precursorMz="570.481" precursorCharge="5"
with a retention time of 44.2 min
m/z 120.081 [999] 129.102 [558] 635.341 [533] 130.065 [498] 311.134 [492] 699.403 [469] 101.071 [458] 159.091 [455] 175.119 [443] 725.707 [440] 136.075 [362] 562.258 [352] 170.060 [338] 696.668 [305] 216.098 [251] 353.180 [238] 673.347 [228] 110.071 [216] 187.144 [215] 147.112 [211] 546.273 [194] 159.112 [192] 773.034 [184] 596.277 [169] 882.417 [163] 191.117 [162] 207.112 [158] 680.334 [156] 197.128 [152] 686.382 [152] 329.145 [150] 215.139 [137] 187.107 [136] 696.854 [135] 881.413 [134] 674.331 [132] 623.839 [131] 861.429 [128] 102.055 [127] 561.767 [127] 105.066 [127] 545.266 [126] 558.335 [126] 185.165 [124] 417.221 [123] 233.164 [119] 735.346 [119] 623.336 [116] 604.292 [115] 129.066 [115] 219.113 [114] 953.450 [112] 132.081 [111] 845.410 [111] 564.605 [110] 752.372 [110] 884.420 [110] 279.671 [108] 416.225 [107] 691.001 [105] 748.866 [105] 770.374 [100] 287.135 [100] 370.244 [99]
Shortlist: {"VSQAFLDPSKEEKETNADWDGRPTK": 0.60}
Fragment matches: {"immonium Q": 101.07, "immonium E": 102.06, "immonium F": 120.08, "y1-18": 129.10, "y1": 147.11, "immonium W": 159.09, "a2": 159.11, "b2": 187.11, "y5(2+)": 279.67, "y5": 558.34, "y18(3+)": 696.67}

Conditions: In terms of species, the sample is from Homo sapiens. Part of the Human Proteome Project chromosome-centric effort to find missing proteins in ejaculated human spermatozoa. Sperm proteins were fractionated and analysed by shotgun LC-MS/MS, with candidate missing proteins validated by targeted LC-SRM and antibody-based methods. Experimental condition: material: ejaculated spermatozoa. Digested with trypsin. Ion dissociation was performed by HCD.